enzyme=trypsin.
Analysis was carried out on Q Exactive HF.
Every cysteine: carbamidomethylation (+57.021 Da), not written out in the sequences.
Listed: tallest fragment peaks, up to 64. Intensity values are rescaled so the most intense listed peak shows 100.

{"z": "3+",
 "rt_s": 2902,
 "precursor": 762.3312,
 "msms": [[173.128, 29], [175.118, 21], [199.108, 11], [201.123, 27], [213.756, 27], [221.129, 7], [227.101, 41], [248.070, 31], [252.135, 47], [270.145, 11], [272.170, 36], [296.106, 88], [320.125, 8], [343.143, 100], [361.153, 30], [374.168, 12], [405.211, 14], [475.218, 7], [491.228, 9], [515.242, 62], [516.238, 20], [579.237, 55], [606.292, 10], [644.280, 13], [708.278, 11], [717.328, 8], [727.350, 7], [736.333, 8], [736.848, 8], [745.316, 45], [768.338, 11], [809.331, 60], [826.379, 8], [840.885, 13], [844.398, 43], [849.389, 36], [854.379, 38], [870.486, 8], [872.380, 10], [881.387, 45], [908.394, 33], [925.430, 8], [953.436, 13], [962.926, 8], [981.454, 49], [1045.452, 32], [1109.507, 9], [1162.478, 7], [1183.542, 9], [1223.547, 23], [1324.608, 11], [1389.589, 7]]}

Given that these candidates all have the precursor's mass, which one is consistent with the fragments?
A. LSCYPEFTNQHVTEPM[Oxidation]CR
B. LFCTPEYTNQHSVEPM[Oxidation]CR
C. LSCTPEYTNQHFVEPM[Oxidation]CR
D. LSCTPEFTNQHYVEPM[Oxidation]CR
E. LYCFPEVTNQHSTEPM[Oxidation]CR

Result: A, LSCYPEFTNQHVTEPM[Oxidation]CR. Matched b and y ions per candidate: 12 for A, 3 for B, 6 for C, 6 for D and 4 for E.

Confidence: confident, 99%
Fragment annotation:
  173.128 a2+
  175.118 y1+
  201.123 b2+
  343.143 b3-H2O+
  361.153 b3+
  374.168 internal PEF
  475.218 internal PEFT
  515.242 y4-CH4SO+
  579.237 y4+
  644.280 y10++
  708.278 y5+
  768.338 y12++
  809.331 y6+
  844.398 y7-CH4SO+
  849.389 y14-CH4SO++
  872.380 y14-H2O++
  881.387 y14++
  908.394 y7+
  962.926 y15++
  981.454 y8-CH4SO+
  1045.452 y8+
  1109.507 y9-CH4SO+
  1324.608 y11-CH4SO+